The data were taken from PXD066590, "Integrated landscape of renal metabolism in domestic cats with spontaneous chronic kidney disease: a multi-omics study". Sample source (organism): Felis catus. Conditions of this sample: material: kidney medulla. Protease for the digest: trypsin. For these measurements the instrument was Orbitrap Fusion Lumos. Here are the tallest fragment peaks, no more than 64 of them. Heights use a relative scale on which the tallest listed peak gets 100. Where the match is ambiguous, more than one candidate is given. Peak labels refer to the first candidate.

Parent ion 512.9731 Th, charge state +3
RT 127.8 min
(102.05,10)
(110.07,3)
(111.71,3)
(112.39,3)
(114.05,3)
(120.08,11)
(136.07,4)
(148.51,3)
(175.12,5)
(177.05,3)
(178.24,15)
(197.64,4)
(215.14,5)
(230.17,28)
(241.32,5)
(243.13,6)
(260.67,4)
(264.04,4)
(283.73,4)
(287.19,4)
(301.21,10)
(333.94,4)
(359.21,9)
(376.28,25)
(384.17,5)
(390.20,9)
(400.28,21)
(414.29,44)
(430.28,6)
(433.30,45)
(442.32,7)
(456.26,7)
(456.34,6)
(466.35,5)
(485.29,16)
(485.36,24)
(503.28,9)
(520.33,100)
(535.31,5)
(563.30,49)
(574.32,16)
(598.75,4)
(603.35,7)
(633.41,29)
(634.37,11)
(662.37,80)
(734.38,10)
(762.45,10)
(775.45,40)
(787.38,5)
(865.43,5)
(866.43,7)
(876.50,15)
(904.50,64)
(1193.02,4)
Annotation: 102.05 (Imm-E), 120.08 (Imm-F), 215.14 (internal LE-CO), 230.17 (cleaved tag), 243.13 (internal LE), 260.67 (y3^2+), 376.28 (y1), 433.30 (y2), 520.33 (y3), 535.31 (a3), 563.30 (b3), 633.41 (y4), 634.37 (a4), 662.37 (b4), 762.45 (y5), 775.45 (b5), 876.50 (a6), 904.50 (b6)
Candidates, best first:
- [TMT6plex]-FGEVLEISGK[TMT6plex] (confidence 99%)
Formula: C65[13C]8H119N13[15N]2O20
Monoisotopic mass: 1535.8965 Da
Mass error: +0.6 ppm
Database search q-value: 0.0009
Source protein: Phosducin-like protein 3 (PDCL3, A0ABI7W2U5)
Protein positions: 92-101
Taxon: Felis catus